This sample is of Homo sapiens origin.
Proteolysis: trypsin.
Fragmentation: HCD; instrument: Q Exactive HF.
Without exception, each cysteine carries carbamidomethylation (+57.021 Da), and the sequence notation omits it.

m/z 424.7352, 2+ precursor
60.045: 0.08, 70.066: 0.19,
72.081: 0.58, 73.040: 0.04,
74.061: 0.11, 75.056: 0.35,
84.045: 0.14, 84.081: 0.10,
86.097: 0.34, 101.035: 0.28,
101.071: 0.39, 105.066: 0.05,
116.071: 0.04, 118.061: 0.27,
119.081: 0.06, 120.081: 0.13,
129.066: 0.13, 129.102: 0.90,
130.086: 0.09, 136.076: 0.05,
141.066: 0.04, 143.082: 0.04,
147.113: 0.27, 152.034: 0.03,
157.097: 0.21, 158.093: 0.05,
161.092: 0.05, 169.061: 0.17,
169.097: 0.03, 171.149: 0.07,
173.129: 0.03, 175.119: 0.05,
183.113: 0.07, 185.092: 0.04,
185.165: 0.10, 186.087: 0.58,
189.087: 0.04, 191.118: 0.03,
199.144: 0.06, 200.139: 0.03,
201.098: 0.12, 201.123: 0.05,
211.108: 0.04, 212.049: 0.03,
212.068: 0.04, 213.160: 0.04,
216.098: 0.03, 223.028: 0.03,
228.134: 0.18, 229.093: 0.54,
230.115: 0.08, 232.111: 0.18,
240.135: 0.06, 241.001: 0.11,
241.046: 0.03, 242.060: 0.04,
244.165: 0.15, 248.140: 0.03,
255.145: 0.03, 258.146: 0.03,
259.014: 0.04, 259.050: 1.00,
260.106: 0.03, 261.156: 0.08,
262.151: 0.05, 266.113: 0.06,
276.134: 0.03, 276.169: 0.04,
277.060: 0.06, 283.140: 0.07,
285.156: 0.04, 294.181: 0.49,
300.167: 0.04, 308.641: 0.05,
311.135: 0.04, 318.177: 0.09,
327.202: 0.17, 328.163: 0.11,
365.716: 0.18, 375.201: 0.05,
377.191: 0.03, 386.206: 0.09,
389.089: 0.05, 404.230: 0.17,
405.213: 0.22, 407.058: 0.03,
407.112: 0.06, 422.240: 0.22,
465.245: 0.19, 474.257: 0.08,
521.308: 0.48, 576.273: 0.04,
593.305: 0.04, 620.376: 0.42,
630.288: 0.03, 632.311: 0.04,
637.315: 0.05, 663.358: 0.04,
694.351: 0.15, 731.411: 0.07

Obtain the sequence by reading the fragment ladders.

Precursor m/z = 424.7352, charge = 2+, neutral mass = 847.456 Da.

y series, C-terminal end first, starting from the mass of water plus a proton (19.018):
y1 147.113: +128.095 = K
y2 294.181: +147.068 = F
y3 422.240: +128.059 = Q
y4 521.308: +99.068 = V
y5 620.376: +99.068 = V
MH+ - last y ion: 228.09 = perhaps M + P, or N + N (order unknown)

Series: b; read from: N-terminus; start: a proton (1.007):
b1 101.035: +100.028 = G with the terminal +43.01
b2 229.093: +128.058 = Q
b3 328.163: +99.070 = V

This spectrum was matched to [Carbamyl]-GQVVQFK, which has a computed mass of 847.455 Da.

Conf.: 85%
What each peak is: immonium V = 72.081, a1 = 73.040, immonium Q-NH3 = 84.045, immonium K-NH3 = 84.081, b1 = 101.035, immonium Q = 101.071, immonium F = 120.081, y1-H2O = 129.102, y1-NH3 = 130.086, y1 = 147.113, a2 = 201.098, b2-NH3 = 212.068, b2 = 229.093, y4(2+) = 261.156, y2-H2O = 276.169, y2 = 294.181, a3 = 300.167, b3-NH3 = 311.135, int. QVV = 327.202, b3 = 328.163, int. VQF = 375.201, y3-H2O = 404.230, y3-NH3 = 405.213, y3 = 422.240, y4 = 521.308, y5 = 620.376, y6-NH3 = 731.411